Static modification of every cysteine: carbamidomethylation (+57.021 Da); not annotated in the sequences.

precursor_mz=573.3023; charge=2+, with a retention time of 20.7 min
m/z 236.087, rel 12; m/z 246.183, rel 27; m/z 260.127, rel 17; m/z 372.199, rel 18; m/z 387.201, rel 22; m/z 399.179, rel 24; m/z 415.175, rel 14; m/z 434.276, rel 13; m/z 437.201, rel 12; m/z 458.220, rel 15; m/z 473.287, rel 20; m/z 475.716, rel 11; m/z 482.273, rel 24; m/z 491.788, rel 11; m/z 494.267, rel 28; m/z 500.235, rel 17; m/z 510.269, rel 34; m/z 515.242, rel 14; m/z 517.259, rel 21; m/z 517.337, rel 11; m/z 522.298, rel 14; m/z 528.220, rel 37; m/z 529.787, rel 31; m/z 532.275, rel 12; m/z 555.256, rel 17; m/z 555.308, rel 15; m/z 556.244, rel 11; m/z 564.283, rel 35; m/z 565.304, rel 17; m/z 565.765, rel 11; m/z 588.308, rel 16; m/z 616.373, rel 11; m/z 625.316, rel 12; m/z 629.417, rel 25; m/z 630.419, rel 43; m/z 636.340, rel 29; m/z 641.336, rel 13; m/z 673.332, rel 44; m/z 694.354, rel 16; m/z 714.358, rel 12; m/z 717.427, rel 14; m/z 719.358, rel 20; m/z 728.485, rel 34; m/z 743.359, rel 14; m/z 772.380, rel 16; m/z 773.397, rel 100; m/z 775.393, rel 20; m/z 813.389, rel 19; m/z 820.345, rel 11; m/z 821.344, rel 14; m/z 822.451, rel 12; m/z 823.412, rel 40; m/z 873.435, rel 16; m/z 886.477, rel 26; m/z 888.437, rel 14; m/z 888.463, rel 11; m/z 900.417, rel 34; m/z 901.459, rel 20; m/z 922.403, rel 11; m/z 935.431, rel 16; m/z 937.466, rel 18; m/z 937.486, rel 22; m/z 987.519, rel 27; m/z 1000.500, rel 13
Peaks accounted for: 246.183: y2, 522.298: y4, 636.340: y5, 773.397: y6, 387.201: y6 2+, 886.477: y7, 987.519: y8, 494.267: y8 2+, 529.787: y9 2+, 260.127: b3, 510.269: b5, 900.417: b8, 482.273: a5, 399.179: int. HNF, 528.220: int. HNFE
Best hit: SATLHNFEVK
Reliability: 99%
Monoisotopic mass: 1144.5877 Da
Precursor error: +2.1 ppm
Explained intensity: 36%
Bonds covered: 7 of 9
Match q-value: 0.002
Observed mass: 1144.590 Da

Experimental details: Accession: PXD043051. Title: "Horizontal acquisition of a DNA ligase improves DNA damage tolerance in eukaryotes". Species of origin: Adineta vaga. Sample conditions: material: whole animal soluble protein extract. Protein digestion was performed with trypsin. Measured on timsTOF Pro.